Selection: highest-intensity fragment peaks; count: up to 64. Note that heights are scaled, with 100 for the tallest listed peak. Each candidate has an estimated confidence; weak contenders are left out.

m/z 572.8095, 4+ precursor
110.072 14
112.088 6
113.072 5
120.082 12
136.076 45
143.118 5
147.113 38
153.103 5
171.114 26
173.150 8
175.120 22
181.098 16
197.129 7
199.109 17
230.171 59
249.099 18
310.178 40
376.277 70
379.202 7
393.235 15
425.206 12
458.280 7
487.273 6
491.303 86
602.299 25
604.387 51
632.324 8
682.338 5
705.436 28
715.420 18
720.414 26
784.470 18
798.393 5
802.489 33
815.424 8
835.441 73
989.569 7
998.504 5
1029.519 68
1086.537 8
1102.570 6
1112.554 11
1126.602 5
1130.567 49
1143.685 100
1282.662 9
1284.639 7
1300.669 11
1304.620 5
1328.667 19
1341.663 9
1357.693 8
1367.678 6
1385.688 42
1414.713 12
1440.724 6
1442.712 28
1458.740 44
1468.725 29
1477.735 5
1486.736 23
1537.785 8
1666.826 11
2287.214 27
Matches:
1. [TMT6plex]-GAEDGRVDTPTGTPTLDK[TMT6plex] (99%)
Mass error: +1.2 ppm | Intensity explained: 55% | Backbone bonds with an ion: 12 of 17 | Observed mass: 2287.209 Da
Fragment annotation: 491.303 -> y2 | 376.277 -> y1 | 1029.519 -> b8 | 230.171 -> whole tag | 604.387 -> y3 | 1130.567 -> b9 | 1458.740 -> a13 | 1385.688 -> b12 | 802.489 -> y5 | 1468.725 -> b13-H2O | 705.436 -> y4 | 171.114 -> internal TP-CO | 602.299 -> b4 | 1486.736 -> b13 | 1328.667 -> b11 | 199.109 -> internal TP | 181.098 -> internal TP-H2O | 393.235 -> y5-NH3++ | 1112.554 -> b9-H2O | 1300.669 -> a11 | 1666.826 -> b15-H2O | 1357.693 -> a12 | 815.424 -> b6 | 487.273 -> b3 | 1102.570 -> a9 | 1367.678 -> b12-H2O | 112.088 -> imm(R-NH3) | 798.393 -> b6-NH3

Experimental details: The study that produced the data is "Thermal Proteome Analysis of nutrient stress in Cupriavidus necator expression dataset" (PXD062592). Material from Cupriavidus necator H16 was analysed. Protease for the digest: trypsin. Instrument of acquisition: Q Exactive. Charge deconvolution was applied to those fragments whose charge was readable.